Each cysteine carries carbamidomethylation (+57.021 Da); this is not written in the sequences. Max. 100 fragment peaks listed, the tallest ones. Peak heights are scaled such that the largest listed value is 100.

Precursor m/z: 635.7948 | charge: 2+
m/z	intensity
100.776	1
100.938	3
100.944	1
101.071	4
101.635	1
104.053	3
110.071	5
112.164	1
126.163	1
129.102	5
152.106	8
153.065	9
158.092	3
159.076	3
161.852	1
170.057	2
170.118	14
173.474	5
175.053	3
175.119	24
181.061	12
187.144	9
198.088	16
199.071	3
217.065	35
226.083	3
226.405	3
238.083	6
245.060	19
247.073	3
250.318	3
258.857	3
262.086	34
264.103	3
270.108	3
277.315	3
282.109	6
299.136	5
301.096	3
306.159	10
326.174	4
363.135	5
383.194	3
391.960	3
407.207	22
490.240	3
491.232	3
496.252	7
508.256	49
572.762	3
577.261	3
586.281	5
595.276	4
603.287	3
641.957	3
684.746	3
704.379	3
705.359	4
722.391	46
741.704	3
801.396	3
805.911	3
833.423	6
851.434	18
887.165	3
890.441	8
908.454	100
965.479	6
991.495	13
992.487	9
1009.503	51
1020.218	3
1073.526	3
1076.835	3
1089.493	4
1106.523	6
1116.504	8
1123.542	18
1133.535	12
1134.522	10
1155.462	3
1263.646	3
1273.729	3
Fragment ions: 175.119 [y1 +R], 306.159 [y2 +M], 407.207 [y3 +T], 508.256 [y4 +T], 722.391 [y5 +K[hydroxyisobutyryl]], 851.434 [y6 +E], 908.454 [y7 +G], 1009.503 [y8 +T], 1123.542 [y9 +N], 262.086 [b2 +M[Oxidation]N], 363.135 [b3 +T], 158.092 [y1-NH3], 490.240 [y4-H2O], 491.232 [y4-NH3], 704.379 [y5-H2O], 705.359 [y5-NH3], 833.423 [y6-H2O], 890.441 [y7-H2O], 991.495 [y8-H2O], 496.252 [y8-H2O²⁺], 1106.523 [y9-NH3], 198.088 [b2-CH4SO], 245.060 [b2-NH3], 299.136 [b3-CH4SO], 159.076 [int. TG], 104.053 [immonium M]
Top hit: M[Oxidation]NTGEK[hydroxyisobutyryl]TTMR
Probability: 0.90
Formula: C49H87N15O20S2; Matched intensity: 64%; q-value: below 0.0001; Taxon: Mus musculus; Measured neutral mass: 1269.575 Da; Residues the ladder does not order: none

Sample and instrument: The sample material stems from Mus musculus. Cleavage enzyme: trypsin. Run on Q Exactive Plus, fragmented with HCD.